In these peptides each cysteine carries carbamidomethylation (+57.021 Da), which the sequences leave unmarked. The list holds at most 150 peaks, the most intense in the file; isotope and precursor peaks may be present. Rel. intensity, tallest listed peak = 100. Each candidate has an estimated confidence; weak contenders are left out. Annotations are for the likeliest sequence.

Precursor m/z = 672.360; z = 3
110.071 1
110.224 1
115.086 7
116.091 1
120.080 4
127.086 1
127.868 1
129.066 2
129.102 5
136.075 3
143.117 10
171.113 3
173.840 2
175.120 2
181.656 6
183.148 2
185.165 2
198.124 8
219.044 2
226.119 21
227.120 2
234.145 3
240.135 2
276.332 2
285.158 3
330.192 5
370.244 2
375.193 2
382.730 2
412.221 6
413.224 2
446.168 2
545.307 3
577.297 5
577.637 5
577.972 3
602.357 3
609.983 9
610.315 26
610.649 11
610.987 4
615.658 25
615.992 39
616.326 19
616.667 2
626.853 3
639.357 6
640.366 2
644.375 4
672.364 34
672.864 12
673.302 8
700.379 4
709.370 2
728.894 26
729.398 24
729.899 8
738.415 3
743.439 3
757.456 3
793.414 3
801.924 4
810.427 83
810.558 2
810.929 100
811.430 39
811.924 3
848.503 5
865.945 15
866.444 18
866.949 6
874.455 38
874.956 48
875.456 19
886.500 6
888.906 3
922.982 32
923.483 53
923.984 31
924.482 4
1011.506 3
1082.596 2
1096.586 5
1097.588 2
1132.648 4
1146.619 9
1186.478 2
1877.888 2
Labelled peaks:
412.221 y5
639.357 y7 +AR
738.415 y8 +V
1096.586 y11 +PNF
626.853 y12++ +R
700.379 y13++ +F
728.894 y14++ +G
810.427 y15++ +Y
874.455 y16++ +Q
922.982 y17++ +P
615.658 y17+++
171.113 b2 +AV
129.066 y2-H2O
801.924 y15-NH3++
865.945 y16-NH3++
793.414 b14-H2O++
143.117 a2
240.135 int(PAA)
120.080 imm F
136.075 imm Y
413.224 y5 isotope
615.992 y17+++ isotope
616.326 y17+++ 2nd isotope
640.366 y7 isotope
729.398 y14++ isotope
729.899 y14++ 2nd isotope
810.929 y15++ isotope
811.430 y15++ 2nd isotope
866.444 y16-NH3++ isotope
866.949 y16-NH3++ 2nd isotope
874.956 y16++ isotope
875.456 y16++ 2nd isotope
923.483 y17++ isotope
923.984 y17++ 2nd isotope
924.482 y17++ 3rd isotope
1097.588 y11 isotope
Ranked matches: {"AVPQYGFRPNFVARPPAAG": "99%"}
Formula: C94H139N27O23
Theoretical neutral mass: 2014.0537 Da
Explained intensity: 72%
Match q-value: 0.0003
Order not fixed by the main ion series: A1-V2, P9-F11, A13-R14, P15-G19

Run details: Material from Mycobacterium tuberculosis H37Rv was analysed. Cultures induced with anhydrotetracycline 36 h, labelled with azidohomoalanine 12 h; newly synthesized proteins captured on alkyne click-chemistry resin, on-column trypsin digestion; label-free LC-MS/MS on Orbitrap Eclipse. Protease: trypsin. Mass spectrometer: Orbitrap Eclipse.